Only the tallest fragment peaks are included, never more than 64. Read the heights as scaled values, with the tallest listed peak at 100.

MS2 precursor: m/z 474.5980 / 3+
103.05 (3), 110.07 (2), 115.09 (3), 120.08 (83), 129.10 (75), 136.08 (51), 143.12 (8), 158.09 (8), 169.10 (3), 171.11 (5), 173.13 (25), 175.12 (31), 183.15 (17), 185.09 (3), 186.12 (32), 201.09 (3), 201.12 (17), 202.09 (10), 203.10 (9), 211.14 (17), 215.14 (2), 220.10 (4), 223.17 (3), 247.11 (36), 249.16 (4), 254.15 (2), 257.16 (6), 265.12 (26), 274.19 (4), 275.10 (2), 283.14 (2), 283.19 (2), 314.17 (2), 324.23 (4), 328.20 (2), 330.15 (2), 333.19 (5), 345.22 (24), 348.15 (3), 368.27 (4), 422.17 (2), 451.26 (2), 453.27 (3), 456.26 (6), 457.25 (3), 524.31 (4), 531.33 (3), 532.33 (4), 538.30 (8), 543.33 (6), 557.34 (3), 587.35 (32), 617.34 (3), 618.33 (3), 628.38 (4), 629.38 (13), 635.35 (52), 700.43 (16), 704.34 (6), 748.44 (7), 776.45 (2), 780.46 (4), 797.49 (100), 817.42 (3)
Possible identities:
#1 EYFGKPLIEAVR	99%
PTMs: none
Calculated mass: 1420.7715 Da
Mass error: +0.5 ppm
Matched intensity: 61%
Cleavages seen: 6 of 11
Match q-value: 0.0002
Observed mass: 1420.772 Da
Order not shown by the fragments: E1-K5, I8-E9
Peak labels:
103.05 3 ?
110.07 2 ?
115.09 3 ?
120.08 83 Imm-F
129.10 75 ?
136.08 51 Imm-Y
143.12 8 internal AV-CO
158.09 8 y1-NH3
169.10 3 ?
171.11 5 internal AV
173.13 25 ?
175.12 31 y1
183.15 17 internal PL-CO
185.09 3 ?
186.12 32 internal GK
201.09 3 internal EA
201.12 17 ?
202.09 10 ?
203.10 9 ?
211.14 17 internal PL
215.14 2 ?
220.10 4 ?
223.17 3 ?
247.11 36 ?
249.16 4 ?
254.15 2 ?
257.16 6 y2-NH3
265.12 26 a2
274.19 4 y2
275.10 2 b2-H2O
283.14 2 ?
283.19 2 ?
314.17 2 internal IEA
324.23 4 internal PLI
328.20 2 y3-NH3
330.15 2 ?
333.19 5 internal FGK
345.22 24 y3
348.15 3 ?
368.27 4 ?
422.17 2 b3-H2O
451.26 2 ?
453.27 3 internal PLIE
456.26 6 y4-H2O
457.25 3 ?
524.31 4 internal PLIEA
531.33 3 ?
532.33 4 ?
538.30 8 ?
543.33 6 ?
557.34 3 ?
587.35 32 y5
617.34 3 ?
618.33 3 ?
628.38 4 ?
629.38 13 ?
635.35 52 ?
700.43 16 y6
704.34 6 b6-H2O
748.44 7 ?
776.45 2 ?
780.46 4 y7-NH3
797.49 100 y7
817.42 3 b7-H2O

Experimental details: The sample analysed here came from Schistosoma mansoni. The sample: material: male head; time: adult, 45 days after mouse infection; sex: male. Proteolytic enzyme: trypsin.